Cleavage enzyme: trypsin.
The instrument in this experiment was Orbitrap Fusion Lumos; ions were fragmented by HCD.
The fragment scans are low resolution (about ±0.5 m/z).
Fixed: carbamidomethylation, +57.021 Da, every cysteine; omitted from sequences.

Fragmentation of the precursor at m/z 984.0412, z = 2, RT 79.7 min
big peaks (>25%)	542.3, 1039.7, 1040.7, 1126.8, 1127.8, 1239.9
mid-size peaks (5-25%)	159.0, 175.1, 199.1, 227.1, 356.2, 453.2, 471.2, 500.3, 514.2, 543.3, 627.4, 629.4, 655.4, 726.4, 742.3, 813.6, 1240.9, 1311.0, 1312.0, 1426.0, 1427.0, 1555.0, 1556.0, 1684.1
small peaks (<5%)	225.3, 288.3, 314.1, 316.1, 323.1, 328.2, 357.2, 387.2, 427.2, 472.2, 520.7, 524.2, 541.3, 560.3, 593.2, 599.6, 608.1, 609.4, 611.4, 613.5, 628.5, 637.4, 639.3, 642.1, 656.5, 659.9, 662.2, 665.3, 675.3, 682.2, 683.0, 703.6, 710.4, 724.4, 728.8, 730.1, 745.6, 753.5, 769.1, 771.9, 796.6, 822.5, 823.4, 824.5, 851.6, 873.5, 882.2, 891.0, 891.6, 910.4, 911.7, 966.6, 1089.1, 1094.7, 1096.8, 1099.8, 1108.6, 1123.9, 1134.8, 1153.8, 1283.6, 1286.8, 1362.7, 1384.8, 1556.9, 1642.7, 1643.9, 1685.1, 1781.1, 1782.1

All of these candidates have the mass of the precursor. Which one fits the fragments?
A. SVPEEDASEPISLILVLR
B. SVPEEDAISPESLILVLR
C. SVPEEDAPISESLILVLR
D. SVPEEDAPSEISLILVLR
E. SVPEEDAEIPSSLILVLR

B, i.e. SVPEEDAISPESLILVLR.

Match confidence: very strong, 99%
Assigned peaks: 1126.8 = y10, 1039.7 = y9, 1127.8 = y10 iso1, 542.3 = b5, 1239.9 = y11, 1040.7 = y9 iso1, 1240.9 = y11 iso1, 1555.0 = y14, 1311.0 = y12, 1426.0 = y13, 1556.0 = y14 iso1, 1312.0 = y12 iso1, 543.3 = b5 iso1, 1427.0 = y13 iso1, 514.2 = a5, 813.6 = y7, 629.4 = a6, 175.1 = y1, 500.3 = y4, 1684.1 = y15, 288.3 = y2, 710.4 = b7-H2O, 639.3 = b6-H2O, 524.2 = b5-H2O, 613.5 = y5, 1781.1 = y16, 1782.1 = y16 iso1, 910.4 = b9-H2O, 823.4 = b8-H2O, 796.6 = y7-NH3, 1685.1 = y15 iso1